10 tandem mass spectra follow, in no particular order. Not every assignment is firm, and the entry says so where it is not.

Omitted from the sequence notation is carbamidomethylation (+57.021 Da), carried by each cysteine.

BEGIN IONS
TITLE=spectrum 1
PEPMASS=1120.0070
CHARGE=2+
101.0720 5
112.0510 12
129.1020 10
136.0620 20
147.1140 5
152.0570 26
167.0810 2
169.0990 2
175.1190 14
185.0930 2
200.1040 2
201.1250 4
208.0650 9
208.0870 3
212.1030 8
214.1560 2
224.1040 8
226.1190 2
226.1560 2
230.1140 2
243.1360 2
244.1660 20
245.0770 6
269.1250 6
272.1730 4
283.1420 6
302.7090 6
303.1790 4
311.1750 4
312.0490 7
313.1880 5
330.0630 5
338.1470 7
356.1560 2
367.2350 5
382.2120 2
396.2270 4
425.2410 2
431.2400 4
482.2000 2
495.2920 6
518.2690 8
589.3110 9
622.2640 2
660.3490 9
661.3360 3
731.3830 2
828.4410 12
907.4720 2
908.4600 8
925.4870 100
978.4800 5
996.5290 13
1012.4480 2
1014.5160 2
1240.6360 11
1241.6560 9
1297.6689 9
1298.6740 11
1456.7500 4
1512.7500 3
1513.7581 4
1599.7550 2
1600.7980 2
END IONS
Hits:
#1 TTSPGNS(ph)GGTGPFAPPAAASQQR via the M+2 peak | 0.40
#2 TT(ph)SPGNSGGTGPFAPPAAASQQR via the M+2 peak | 0.25
#3 TTS(ph)PGNSGGTGPFAPPAAASQQR via the M+2 peak | 0.15
#4 T(ph)TSPGNSGGTGPFAPPAAASQQR via the M+2 peak | 0.10
Peak identities, taking the likeliest candidate: 925.4870 = y9+, 175.1190 = y1+, 996.5290 = y10+, 828.4410 = y8+, 1240.6360 = y12+, 1298.6740 = y13+ iso1, 660.3490 = y6+, 1297.6689 = y13+, 589.3110 = y5+, 908.4600 = y9-NH3+, 518.2690 = y4+, 212.1030 = AAS-H2O internal, 269.1250 = PGN internal, 101.0720 = Imm-Q, 1513.7581 = y16+ iso1, 303.1790 = y2+, 431.2400 = y3+, 311.1750 = PAAA internal, 1512.7500 = y16+, 185.0930 = b2-H2O+, 907.4720 = y9-H2O+, 356.1560 = SPGN internal, 731.3830 = y7+, 169.0990 = AP internal, 230.1140 = AAS internal

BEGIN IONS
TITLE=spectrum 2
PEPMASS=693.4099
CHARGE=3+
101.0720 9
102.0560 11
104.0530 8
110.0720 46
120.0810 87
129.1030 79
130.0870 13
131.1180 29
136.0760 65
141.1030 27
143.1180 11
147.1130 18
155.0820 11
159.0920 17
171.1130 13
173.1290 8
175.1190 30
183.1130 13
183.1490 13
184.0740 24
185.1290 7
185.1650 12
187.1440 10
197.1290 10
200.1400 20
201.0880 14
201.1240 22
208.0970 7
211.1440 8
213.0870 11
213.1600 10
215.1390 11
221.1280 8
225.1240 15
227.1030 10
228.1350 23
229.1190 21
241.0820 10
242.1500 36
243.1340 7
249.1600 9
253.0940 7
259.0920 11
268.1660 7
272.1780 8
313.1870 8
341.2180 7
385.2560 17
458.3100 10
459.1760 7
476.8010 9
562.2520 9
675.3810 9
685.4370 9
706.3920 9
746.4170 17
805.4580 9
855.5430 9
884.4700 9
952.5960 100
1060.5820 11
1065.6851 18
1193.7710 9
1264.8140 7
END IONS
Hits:
#1 LQAEEELAKIPGLNLAIVR via the M+1 peak | 0.99
Peak identities: 952.5960 = y9+, 242.1500 = b2+, 175.1190 = y1+, 1065.6851 = y10+, 225.1240 = b2-NH3+, 102.0560 = Imm-E, 458.3100 = y4+, 1193.7710 = y11+, 685.4370 = y6+, 855.5430 = y8+, 476.8010 = y9++, 101.0720 = Imm-Q, 313.1870 = b3+, 1264.8140 = y12+, 459.1760 = AEEE internal, 341.2180 = LNL internal, 268.1660 = IPG internal

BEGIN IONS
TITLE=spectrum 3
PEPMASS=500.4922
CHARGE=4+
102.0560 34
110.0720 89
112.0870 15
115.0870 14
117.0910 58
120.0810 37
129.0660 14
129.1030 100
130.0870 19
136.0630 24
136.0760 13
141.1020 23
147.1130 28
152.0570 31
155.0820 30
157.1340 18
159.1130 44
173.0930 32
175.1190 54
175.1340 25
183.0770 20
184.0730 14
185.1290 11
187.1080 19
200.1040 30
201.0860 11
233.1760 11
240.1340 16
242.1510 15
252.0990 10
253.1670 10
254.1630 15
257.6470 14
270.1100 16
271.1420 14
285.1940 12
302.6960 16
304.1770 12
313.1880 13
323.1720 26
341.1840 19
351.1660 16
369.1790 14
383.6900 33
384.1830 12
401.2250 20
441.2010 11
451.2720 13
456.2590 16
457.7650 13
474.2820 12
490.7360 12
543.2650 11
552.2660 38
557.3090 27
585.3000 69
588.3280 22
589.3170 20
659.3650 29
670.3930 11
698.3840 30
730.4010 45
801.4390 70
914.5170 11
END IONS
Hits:
#1 TIYHEAT(ph)TSLVNRQER via the M+1 peak | 0.15
#2 TIY(ph)HEATTSLVNRQER via the M+1 peak | 0.10
#3 TIYHEATT(ph)SLVNRQER via the M+1 peak | 0.05
Peak identities, taking the likeliest candidate: 110.0720 = Imm-H, 801.4390 = y6+, 175.1190 = y1+, 102.0560 = Imm-E, 588.3280 = y4+, 401.2250 = y6++, 112.0870 = Imm-R-NH3, 136.0760 = Imm-Y, 457.7650 = y7++, 914.5170 = y7+

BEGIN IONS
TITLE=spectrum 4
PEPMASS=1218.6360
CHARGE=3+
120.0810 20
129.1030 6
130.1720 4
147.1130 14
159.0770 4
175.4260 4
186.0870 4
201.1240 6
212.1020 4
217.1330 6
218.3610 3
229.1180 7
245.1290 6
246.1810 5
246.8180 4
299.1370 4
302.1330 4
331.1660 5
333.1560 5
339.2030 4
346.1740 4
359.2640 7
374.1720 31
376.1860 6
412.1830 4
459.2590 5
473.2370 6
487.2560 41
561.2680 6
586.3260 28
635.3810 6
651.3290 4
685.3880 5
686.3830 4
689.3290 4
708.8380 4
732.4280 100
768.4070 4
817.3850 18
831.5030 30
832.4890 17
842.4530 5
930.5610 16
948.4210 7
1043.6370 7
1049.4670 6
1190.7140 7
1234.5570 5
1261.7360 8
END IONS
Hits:
#1 DLFGQQQMTQGLSVLTGASAGATEAFIVVPFELVK via the M+1 peak | 0.98
Peak identities: 732.4280 = y6+, 487.2560 = PFEL internal, 374.1720 = PFE internal, 831.5030 = y7+, 586.3260 = PFELV internal, 120.0810 = Imm-F, 817.3850 = b7+, 930.5610 = y8+, 147.1130 = y1+, 1261.7360 = y11+, 1190.7140 = y10+, 359.2640 = y3+, 1043.6370 = y9+, 948.4210 = b8+, 229.1180 = b2+, 376.1860 = b3+, 129.1030 = y1-H2O+, 217.1330 = PF-CO internal, 245.1290 = PF internal, 201.1240 = a2+, 473.2370 = VPFE internal, 1049.4670 = b9+, 635.3810 = y5+, 561.2680 = b5+, 333.1560 = FGQ internal, 1234.5570 = b11+, 246.1810 = y2+, 689.3290 = b6+, 302.1330 = ATE internal, 159.0770 = TG internal, 186.0870 = GQ internal

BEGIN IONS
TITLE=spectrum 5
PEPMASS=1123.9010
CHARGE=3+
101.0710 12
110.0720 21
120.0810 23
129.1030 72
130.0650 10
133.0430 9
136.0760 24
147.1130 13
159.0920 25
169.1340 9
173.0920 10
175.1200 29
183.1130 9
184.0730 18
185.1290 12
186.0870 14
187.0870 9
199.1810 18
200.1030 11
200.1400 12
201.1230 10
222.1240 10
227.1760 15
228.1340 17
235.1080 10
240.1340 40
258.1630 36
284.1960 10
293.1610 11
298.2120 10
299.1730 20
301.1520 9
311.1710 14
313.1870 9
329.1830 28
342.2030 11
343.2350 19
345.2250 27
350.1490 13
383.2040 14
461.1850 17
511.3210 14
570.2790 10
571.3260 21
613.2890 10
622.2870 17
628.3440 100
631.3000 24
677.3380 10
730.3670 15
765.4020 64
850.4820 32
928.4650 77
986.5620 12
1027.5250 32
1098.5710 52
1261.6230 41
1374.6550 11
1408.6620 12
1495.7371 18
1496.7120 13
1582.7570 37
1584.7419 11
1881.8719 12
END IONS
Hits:
#1 EKATSNVCTAQALLANISSFYAVYHGPEGLR via the M+2 peak | 0.95
Peak identities: 628.3440 = y6+, 928.4650 = y8+, 765.4020 = y7+, 1098.5710 = y10+, 1261.6230 = y11+, 240.1340 = b2-H2O+, 1582.7570 = y14+, 1027.5250 = y9+, 175.1200 = y1+, 329.1830 = b3+, 345.2250 = y3+, 136.0760 = Imm-Y, 631.3000 = b6+, 120.0810 = Imm-F, 110.0720 = Imm-H, 571.3260 = y5+, 299.1730 = LAN internal, 199.1810 = LL-CO internal, 1495.7371 = y13+, 622.2870 = b12-H2O++, 461.1850 = SNVC internal, 228.1340 = NI internal, 730.3670 = b7+, 227.1760 = LL internal, 186.0870 = AN internal, 383.2040 = y7++, 311.1710 = b3-H2O+, 101.0710 = Imm-Q, 200.1400 = KA internal, 185.1290 = AL internal, 1374.6550 = b13+, 200.1030 = AQ internal, 173.0920 = AT internal, 298.2120 = ALL internal, 201.1230 = IS internal, 613.2890 = b6-H2O+, 235.1080 = SF internal, 313.1870 = QAL internal, 301.1520 = SNV internal, 183.1130 = IS-H2O internal, 133.0430 = Imm-C(cam)

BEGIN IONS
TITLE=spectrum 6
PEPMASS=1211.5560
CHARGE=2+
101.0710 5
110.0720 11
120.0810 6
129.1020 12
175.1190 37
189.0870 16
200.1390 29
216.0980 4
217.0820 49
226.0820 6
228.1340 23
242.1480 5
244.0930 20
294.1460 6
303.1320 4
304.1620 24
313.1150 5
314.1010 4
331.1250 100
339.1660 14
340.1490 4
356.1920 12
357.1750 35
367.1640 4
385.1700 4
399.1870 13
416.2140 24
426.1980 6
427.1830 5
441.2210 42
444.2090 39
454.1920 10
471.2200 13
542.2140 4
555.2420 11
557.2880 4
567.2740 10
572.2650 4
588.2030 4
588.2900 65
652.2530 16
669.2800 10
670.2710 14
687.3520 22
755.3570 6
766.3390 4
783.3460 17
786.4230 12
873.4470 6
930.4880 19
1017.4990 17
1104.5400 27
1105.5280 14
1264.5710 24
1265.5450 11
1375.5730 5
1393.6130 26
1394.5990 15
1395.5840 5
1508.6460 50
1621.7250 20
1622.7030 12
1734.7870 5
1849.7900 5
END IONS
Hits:
#1 SENLQDLIDECSSGSVVFHER via the M+1 peak | 0.99
Peak identities: 331.1250 = b3+, 588.2900 = y4+, 1508.6460 = y13+, 217.0820 = b2+, 441.2210 = y3+, 444.2090 = b4+, 175.1190 = y1+, 357.1750 = ENL internal, 200.1390 = NL-CO internal, 1104.5400 = y10+, 1393.6130 = y12+, 1264.5710 = y11+, 304.1620 = y2+, 416.2140 = a4+, 228.1340 = NL internal, 687.3520 = y5+, 1621.7250 = y14+, 244.0930 = EN internal, 930.4880 = y8+, 1017.4990 = y9+, 783.3460 = b7-NH3+, 189.0870 = a2+, 339.1660 = ENL-H2O internal, 670.2710 = b6-NH3+, 471.2200 = NLQD internal, 356.1920 = NLQ internal, 786.4230 = y6+, 110.0720 = Imm-H, 555.2420 = b5-NH3+, 669.2800 = b6-H2O+, 226.0820 = EN-H2O internal, 120.0810 = Imm-F, 426.1980 = b4-H2O+, 873.4470 = y7+, 101.0710 = Imm-Q, 313.1150 = b3-H2O+, 1734.7870 = y15+, 242.1480 = LQ internal, 427.1830 = b4-NH3+, 303.1320 = a3+, 572.2650 = b5+, 314.1010 = b3-NH3+, 216.0980 = EN-CO internal

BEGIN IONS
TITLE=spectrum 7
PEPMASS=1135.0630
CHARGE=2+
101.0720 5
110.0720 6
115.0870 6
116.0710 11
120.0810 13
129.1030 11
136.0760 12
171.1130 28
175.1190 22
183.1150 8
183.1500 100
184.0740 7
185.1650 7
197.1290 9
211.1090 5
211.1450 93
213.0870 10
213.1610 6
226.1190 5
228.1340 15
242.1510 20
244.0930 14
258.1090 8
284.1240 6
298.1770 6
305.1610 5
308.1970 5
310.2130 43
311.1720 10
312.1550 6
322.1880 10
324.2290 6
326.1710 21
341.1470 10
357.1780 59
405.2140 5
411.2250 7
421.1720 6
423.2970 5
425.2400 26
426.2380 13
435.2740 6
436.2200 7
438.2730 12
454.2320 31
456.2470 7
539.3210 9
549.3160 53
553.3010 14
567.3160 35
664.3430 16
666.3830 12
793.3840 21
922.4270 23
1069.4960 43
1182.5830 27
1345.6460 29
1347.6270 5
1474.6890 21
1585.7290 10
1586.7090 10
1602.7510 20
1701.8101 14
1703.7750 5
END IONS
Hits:
#1 LGADPIVQEYLFEEDNLFR via the M+1 peak | 0.99
Peak identities: 183.1500 = PI-CO internal, 211.1450 = PI internal, 357.1780 = b4+, 549.3160 = y4+, 310.2130 = PIV internal, 1069.4960 = y8+, 567.3160 = b6+, 454.2320 = b5+, 1345.6460 = y10+, 171.1130 = b2+, 1182.5830 = y9+, 425.2400 = DPIV internal, 922.4270 = y7+, 175.1190 = y1+, 1474.6890 = y11+, 793.3840 = y6+, 326.1710 = DPI internal, 1602.7510 = y12+, 242.1510 = b3+, 664.3430 = y5+, 228.1340 = VQ internal, 1701.8101 = y13+, 244.0930 = GAD internal, 120.0810 = Imm-F, 426.2380 = a5+, 438.2730 = PIVQ internal, 136.0760 = Imm-Y, 666.3830 = b7+, 341.1470 = GADP internal, 1585.7290 = y12-NH3+, 213.0870 = DP internal, 322.1880 = y2+, 539.3210 = a6+, 258.1090 = QE internal, 185.1650 = IV-CO internal, 436.2200 = b5-H2O+, 421.1720 = QEY internal, 213.1610 = IV internal, 435.2740 = y3+, 284.1240 = ADP internal, 101.0720 = Imm-Q, 305.1610 = y2-NH3+

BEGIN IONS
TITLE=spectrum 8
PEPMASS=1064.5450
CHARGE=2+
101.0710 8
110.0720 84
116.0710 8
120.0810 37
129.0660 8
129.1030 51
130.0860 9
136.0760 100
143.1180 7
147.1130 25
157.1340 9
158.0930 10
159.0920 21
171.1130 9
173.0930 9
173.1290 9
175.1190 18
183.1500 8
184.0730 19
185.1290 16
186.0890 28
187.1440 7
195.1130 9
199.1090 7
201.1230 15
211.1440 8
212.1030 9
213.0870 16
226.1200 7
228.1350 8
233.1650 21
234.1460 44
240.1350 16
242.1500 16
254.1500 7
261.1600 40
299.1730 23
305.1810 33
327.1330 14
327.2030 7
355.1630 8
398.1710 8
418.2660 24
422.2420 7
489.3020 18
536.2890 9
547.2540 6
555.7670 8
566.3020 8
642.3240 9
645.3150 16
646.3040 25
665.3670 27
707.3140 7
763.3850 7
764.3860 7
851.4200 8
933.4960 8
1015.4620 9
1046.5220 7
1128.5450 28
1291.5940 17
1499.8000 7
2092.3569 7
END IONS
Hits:
#1 NAIGAHGGSYSIYYALALASK via the M+1 peak | 0.99
Peak identities: 136.0760 = Imm-Y, 110.0720 = Imm-H, 129.1030 = y1-H2O+, 234.1460 = y2+, 305.1810 = y3+, 186.0890 = b2+, 1128.5450 = b12+, 646.3040 = b13++, 147.1130 = y1+, 418.2660 = y4+, 299.1730 = b3+, 489.3020 = y5+, 1291.5940 = b13+, 242.1500 = AIG internal, 185.1290 = AI internal, 201.1230 = SI internal, 327.1330 = YY internal, 158.0930 = a2+, 130.0860 = y1-NH3+, 1015.4620 = b11+, 171.1130 = IG internal, 157.1340 = AI-CO internal, 173.1290 = SI-CO internal, 555.7670 = b12-H2O++, 398.1710 = YYA internal, 101.0710 = GA-CO internal, 129.0660 = GA internal, 143.1180 = IG-CO internal, 547.2540 = b6-NH3+

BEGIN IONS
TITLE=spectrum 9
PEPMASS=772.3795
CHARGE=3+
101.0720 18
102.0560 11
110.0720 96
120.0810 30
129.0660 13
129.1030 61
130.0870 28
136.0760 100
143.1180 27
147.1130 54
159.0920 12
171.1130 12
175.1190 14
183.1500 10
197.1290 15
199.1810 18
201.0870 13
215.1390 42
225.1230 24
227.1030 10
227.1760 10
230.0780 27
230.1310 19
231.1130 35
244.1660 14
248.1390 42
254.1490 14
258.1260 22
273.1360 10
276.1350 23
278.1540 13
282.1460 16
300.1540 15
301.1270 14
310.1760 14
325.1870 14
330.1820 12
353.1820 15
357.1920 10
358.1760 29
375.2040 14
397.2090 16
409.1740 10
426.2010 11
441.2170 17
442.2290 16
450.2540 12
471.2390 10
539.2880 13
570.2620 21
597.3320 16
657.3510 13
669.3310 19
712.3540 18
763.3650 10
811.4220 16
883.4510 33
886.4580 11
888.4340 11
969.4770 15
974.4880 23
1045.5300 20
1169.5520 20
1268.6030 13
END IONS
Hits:
#1 GIYHLSNCLCHASFIAASYK via the M+3 peak | 0.75
Peak identities: 136.0760 = Imm-Y, 110.0720 = Imm-H, 129.1030 = y1-H2O+, 147.1130 = y1+, 120.0810 = Imm-F, 130.0870 = y1-NH3+, 143.1180 = a2+, 397.2090 = y3+, 310.1760 = y2+, 539.2880 = y5+, 171.1130 = b2+, 886.4580 = y8+, 471.2390 = b4+

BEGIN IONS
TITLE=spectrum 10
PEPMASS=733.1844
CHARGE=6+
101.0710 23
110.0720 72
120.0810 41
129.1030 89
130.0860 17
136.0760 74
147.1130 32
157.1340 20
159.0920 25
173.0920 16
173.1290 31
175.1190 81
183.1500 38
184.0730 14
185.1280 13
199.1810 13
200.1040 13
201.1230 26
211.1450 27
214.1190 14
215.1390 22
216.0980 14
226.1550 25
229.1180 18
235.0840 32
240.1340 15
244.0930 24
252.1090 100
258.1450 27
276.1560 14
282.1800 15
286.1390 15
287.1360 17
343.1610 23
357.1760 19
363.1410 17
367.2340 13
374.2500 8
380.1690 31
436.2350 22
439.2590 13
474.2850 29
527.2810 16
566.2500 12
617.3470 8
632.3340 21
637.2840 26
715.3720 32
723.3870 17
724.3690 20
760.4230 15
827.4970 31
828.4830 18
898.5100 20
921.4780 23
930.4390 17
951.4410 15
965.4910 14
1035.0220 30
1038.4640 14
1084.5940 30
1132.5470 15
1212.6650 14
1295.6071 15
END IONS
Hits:
#1 VNELALTALDGLSNEPHDCHHPIASELYYEDQKEEAKR via the M+2 peak | 0.45
#2 VNELALTALDGLSN(deam)EPHDCHHPIASELYYEDQKEEAKR via the M+1 peak | 0.40
Peak identities, taking the likeliest candidate: 175.1190 = y1+, 136.0760 = Imm-Y, 110.0720 = Imm-H, 1035.0220 = y17++, 258.1450 = GLS internal, 343.1610 = b3+, 101.0710 = Imm-Q, 436.2350 = y7-NH3++, 632.3340 = y5+, 357.1760 = NEL internal, 527.2810 = b5+, 286.1390 = LDG internal, 1132.5470 = y9+, 240.1340 = GLS-H2O internal, 760.4230 = y6+, 951.4410 = y23+++, 1295.6071 = y10+, 282.1800 = PIA internal, 214.1190 = b2+, 374.2500 = y3+

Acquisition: Sample species: Neurospora crassa. Digestion protease: trypsin. Acquisition instrument: Q Exactive.